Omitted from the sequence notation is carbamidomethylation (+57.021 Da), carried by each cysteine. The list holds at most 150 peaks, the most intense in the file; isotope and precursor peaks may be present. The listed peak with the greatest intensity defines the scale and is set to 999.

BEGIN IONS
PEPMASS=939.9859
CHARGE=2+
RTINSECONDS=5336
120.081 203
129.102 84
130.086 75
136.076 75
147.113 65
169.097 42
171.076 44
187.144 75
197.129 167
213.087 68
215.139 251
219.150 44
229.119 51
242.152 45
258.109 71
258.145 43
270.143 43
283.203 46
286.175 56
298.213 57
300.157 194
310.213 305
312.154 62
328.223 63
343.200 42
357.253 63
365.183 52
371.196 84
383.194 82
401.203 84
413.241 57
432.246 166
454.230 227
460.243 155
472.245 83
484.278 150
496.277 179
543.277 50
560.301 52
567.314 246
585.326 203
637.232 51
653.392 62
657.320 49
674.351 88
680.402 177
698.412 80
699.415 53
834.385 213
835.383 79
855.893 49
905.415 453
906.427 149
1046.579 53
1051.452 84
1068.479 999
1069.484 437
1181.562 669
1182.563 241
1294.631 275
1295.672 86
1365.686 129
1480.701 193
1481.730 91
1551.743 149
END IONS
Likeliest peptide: LTLADALIYACNQGVEK
Match probability: 0.99
Other candidates: none
Theoretical neutral mass: 1877.9557 Da
Precursor error: +0.8 ppm
Explained intensity: 78%
Bonds covered: 13 of 16
Order taken from the database: L1-T2, G14-E16
Matched peaks: 129.102 y1-H2O | 130.086 y1-NH3 | 136.076 imm. Y | 147.113 y1 | 187.144 a2 | 197.129 b2-H2O | 215.139 b2 | 229.119 internal VE | 258.109 internal ADA | 258.145 y2-H2O | 286.175 internal TLA | 298.213 internal ALI | 300.157 internal LAD | 310.213 b3-H2O | 328.223 b3 | 371.196 internal LADA | 401.203 internal TLAD | 413.241 internal DALI | 432.246 y4 | 496.277 b5-H2O | 543.277 y5-NH3 | 560.301 y5 | 567.314 b6-H2O | 585.326 b6 | 657.320 y6-NH3 | 674.351 y6 | 680.402 b7-H2O | 698.412 b7 | 699.415 b7 iso1 | 834.385 y7 | 835.383 y7 iso1 | 905.415 y8 | 1051.452 y9-NH3 | 1068.479 y9 | 1069.484 y9 iso1 | 1181.562 y10 | 1182.563 y10 iso1 | 1294.631 y11 | 1365.686 y12 | 1480.701 y13 | 1551.743 y14

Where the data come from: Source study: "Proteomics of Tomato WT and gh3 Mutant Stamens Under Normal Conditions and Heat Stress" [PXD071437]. The sample was sourced from Solanum lycopersicum. Experimental condition: strain: Micro-Tom; material: stamens from 10 mm floral buds. enzyme=trypsin. Note that the instrument was Q Exactive.